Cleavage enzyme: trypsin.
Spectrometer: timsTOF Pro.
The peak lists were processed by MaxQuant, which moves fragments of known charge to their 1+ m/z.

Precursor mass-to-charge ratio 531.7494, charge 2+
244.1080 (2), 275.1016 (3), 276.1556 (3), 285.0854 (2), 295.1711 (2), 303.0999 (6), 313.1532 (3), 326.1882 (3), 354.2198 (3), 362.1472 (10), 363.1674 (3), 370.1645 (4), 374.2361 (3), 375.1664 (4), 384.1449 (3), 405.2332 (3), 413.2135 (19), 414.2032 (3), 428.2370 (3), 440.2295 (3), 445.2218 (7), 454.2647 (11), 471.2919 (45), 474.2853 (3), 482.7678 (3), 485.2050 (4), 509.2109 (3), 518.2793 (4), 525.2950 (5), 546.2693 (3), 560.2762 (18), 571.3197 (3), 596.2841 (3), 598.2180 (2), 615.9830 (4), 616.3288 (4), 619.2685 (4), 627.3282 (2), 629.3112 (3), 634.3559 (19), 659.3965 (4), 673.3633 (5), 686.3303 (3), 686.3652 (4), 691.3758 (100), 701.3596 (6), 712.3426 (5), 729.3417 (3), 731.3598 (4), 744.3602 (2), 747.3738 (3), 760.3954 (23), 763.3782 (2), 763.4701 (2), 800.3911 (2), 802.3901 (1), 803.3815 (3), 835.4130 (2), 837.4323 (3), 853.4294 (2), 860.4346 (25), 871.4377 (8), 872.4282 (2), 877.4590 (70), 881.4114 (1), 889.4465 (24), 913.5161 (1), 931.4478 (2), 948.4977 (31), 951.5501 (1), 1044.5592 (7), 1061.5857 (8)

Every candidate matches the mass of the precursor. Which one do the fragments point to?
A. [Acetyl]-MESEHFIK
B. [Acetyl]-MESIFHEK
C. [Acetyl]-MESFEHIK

B fits best.

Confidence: 99%
Fragment annotation: {"a2": 275.1016, "y2": 276.1556, "b2-H2O": 285.0854, "b2": 303.0999, "y3": 413.2135, "y7++": 445.2218, "b4-H2O": 485.2050, "y4": 560.2762, "y5": 673.3633, "y6": 760.3954, "y7-H2O": 871.4377, "y7": 889.4465}